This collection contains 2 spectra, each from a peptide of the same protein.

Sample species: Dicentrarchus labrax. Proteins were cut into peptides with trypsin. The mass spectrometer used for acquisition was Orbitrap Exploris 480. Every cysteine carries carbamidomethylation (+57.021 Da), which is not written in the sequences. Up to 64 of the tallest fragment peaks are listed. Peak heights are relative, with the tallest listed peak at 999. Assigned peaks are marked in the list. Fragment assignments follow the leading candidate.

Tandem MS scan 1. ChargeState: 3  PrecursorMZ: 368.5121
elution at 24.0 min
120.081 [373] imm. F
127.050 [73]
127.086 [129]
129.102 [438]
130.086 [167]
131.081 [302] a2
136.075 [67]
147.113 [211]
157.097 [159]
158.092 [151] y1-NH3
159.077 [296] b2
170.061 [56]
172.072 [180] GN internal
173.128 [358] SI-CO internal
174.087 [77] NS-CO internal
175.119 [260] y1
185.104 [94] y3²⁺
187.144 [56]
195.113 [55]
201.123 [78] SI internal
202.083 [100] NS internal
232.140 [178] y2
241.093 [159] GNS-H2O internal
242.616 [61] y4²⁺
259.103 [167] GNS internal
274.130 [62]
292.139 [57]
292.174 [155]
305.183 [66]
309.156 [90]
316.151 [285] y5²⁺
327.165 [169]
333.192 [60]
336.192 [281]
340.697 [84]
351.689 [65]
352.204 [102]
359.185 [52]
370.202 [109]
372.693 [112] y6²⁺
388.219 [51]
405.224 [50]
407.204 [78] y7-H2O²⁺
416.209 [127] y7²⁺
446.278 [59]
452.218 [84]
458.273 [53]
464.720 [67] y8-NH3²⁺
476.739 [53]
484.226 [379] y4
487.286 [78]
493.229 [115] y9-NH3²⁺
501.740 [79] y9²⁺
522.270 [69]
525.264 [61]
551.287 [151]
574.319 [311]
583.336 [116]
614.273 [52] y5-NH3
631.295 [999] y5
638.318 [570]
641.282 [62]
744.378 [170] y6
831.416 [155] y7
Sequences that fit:
- TGNSIFDHGR	confident, 99%

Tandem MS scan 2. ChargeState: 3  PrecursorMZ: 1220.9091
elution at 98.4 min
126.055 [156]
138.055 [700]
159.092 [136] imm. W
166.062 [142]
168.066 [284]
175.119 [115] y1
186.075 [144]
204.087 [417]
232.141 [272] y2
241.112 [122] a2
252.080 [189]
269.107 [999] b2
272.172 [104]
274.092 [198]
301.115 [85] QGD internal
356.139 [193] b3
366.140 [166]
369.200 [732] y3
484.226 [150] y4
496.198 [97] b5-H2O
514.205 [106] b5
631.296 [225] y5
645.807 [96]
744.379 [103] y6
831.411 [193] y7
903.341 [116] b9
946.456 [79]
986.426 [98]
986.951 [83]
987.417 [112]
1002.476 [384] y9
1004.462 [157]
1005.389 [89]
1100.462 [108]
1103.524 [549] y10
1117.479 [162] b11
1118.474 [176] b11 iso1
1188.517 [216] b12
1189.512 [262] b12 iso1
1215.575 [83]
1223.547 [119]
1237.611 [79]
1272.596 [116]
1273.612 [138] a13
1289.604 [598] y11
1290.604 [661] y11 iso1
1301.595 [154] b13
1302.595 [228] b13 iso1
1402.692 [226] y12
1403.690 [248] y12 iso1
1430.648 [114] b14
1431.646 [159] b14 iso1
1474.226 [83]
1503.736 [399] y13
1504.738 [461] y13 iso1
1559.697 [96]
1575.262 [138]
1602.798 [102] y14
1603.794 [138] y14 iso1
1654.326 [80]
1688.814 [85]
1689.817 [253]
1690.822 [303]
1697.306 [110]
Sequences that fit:
- MHSSASNGMTLALEQGDQLSVTLWTGNSIFDHGR	confident, 99%

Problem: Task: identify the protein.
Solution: C1q domain-containing protein (LOC127368403, A0A8C4E9R9).

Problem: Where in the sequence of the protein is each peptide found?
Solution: MHSSASNGMTLALEQGDQLSVTLWTGNSIFDHGR (137-170), TGNSIFDHGR (161-170).

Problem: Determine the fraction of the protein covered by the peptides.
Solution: 34 of 182 amino acid residues (19%).